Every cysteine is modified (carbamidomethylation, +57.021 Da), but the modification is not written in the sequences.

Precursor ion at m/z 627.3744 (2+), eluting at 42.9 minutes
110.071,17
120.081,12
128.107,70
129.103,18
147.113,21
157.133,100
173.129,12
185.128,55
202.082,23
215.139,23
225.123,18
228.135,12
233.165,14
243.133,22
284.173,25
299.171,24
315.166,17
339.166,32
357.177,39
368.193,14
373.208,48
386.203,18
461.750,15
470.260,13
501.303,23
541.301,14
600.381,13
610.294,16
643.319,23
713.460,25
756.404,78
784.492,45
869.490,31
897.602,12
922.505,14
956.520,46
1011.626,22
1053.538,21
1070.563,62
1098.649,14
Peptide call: (ac)-LSNLALVKPEK
Confidence: 99%
Alternatives: none in contention
Calculated mass: 1252.7391 Da | Precursor mass error: -3.9 ppm | Matched intensity: 45% | Bonds covered: 8 of 10 | Source protein: Programmed cell death protein 5 (PDCD5, O14737) | Residues: 56-66 | Protein's organism: Homo sapiens
Peaks accounted for:
mz,ion
147.113,y1 +K
373.208,y3 +PE
501.303,y4 +K
713.460,y6 +LV
784.492,y7 +A
1011.626,y9 +NL
1098.649,y10 +S
243.133,b2 +(ac)-LS
357.177,b3 +N
470.260,b4 +L
541.301,b5 +A
129.103,y1-H2O
225.123,b2-H2O
339.166,b3-H2O
128.107,a1
215.139,a2
299.171,internal-NLA
315.166,internal-SNL
386.203,internal-SNLA

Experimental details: The sample originates from Homo sapiens. Proteolysis: trypsin. Fragmentation used: HCD.